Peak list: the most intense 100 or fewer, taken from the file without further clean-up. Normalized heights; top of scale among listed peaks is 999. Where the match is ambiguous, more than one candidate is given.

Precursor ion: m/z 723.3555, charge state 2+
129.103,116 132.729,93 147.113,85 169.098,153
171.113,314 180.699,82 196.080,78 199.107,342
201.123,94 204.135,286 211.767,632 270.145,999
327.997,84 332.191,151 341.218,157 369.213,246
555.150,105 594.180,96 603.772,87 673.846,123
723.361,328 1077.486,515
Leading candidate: TPAVTSHEYQQGK
Certainty: 0.99
Next best: -
Chemical formula: C62H96N18O22
Calculated mass: 1444.6947 Da
Precursor mass error: +1.2 ppm
Matched intensity: 67%
Bonds covered: 6 of 12
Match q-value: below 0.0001
Precursor neutral mass: 1444.696 Da
Peak assignments:
* 147.113 = y1
* 204.135 = y2
* 332.191 = y3
* 1077.486 = y9
* 199.107 = b2
* 270.145 = b3
* 369.213 = b4
* 129.103 = y1-18
* 171.113 = a2
* 341.218 = a4
* 169.098 = internal PA
* 201.123 = internal VT

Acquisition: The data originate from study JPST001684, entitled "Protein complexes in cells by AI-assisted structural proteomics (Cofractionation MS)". The sample under study is from Bacillus subtilis subsp. subtilis str. 168. Conditions of this sample: strain: 168. Cleavage enzyme: trypsin. Which instrument? Q Exactive.